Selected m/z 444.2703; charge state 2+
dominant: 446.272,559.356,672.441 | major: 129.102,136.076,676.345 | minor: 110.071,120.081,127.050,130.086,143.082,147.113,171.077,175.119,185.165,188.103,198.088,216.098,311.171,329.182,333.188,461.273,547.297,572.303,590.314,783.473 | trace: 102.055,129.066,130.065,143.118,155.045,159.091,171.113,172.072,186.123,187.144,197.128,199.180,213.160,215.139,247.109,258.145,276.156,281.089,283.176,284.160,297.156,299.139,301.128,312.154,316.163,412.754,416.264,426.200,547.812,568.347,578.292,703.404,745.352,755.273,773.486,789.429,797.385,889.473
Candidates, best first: {"NTLIIGTR": "99%"}
Modified residues: none
Molecular formula: C38H70N12O12
Calculated monoisotopic mass: 886.5236 Da
Precursor error: +2.7 ppm
Matched intensity: 44%
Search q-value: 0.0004
Source protein: Hydroxymethylbilane synthase (Amuc_0090, B2ULP1)
Protein's organism: Akkermansia muciniphila
Fragment assignments:
559.356: y5
446.272: y4
672.441: y6
216.098: b2
333.188: y3
188.103: a2
311.171: b3-H2O
175.119: y1
329.182: b3
198.088: b2-H2O
171.113: int(IG)
187.144: int(TL-CO)
316.163: y3-NH3
215.139: int(TL)
143.118: int(IG-CO)
773.486: y7
312.154: b3-NH3
197.128: int(TL-H2O)

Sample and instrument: Sampled organism(s): Akkermansia muciniphila ATCC BAA-835. Recorded for this sample: strain: MucT (ATCC BAA-835); material: cells; medium: basal medium; treatment: vehicle control; time: 12 h. Protein digestion was performed with trypsin. Note that the data were acquired on Orbitrap Exploris 480 with HCD fragmentation.